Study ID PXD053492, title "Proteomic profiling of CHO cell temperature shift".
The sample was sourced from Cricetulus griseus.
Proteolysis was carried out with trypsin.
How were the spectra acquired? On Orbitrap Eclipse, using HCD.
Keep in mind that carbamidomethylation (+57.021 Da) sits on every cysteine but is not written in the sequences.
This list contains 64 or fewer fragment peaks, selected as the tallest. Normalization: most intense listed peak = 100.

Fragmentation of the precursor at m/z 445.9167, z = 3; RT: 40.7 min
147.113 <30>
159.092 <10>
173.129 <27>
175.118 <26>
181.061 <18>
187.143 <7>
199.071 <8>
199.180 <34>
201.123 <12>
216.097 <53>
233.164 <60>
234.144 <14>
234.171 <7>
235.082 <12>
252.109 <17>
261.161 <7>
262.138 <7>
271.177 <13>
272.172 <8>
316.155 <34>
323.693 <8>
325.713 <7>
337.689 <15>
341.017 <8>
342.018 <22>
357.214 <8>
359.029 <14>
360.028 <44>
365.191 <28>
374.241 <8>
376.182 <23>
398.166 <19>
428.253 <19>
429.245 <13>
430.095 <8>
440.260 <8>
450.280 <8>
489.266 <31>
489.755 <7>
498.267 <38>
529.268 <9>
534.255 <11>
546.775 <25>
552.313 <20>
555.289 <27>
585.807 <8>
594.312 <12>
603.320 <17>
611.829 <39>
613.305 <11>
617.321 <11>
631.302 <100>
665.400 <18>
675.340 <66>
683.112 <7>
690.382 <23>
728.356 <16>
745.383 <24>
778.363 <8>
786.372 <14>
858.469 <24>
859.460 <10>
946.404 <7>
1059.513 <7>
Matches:
- ILNHLQQDNLK | 99%
Elemental formula: C58H98N18O18
Precursor mass error: -1.8 ppm
Backbone bonds with an ion: 9 of 10
Neutral mass: 1334.728 Da
Residues the ladder does not order: N9-L10
Interpreted peaks:
147.113 <30> y1
159.092 <10> ?
173.129 <27> ?
175.118 <26> ?
181.061 <18> ?
187.143 <7> ?
199.071 <8> ?
199.180 <34> a2
201.123 <12> ?
216.097 <53> ?
233.164 <60> ?
234.144 <14> ?
234.171 <7> ?
235.082 <12> ?
252.109 <17> ?
261.161 <7> ?
262.138 <7> ?
271.177 <13> ?
272.172 <8> ?
316.155 <34> ?
323.693 <8> ?
325.713 <7> ?
337.689 <15> ?
341.017 <8> ?
342.018 <22> ?
357.214 <8> y3-NH3
359.029 <14> ?
360.028 <44> ?
365.191 <28> int LNH
374.241 <8> y3
376.182 <23> ?
398.166 <19> ?
428.253 <19> ?
429.245 <13> ?
430.095 <8> ?
440.260 <8> ?
450.280 <8> ?
489.266 <31> y4
489.755 <7> y8-NH3++
498.267 <38> y8++
529.268 <9> ?
534.255 <11> ?
546.775 <25> y9-NH3++
552.313 <20> ?
555.289 <27> y9++
585.807 <8> ?
594.312 <12> ?
603.320 <17> y10-NH3++
611.829 <39> y10++
613.305 <11> ?
617.321 <11> y5
631.302 <100> ?
665.400 <18> ?
675.340 <66> ?
683.112 <7> ?
690.382 <23> ?
728.356 <16> y6-NH3
745.383 <24> y6
778.363 <8> ?
786.372 <14> ?
858.469 <24> y7
859.460 <10> ?
946.404 <7> ?
1059.513 <7> b9-NH3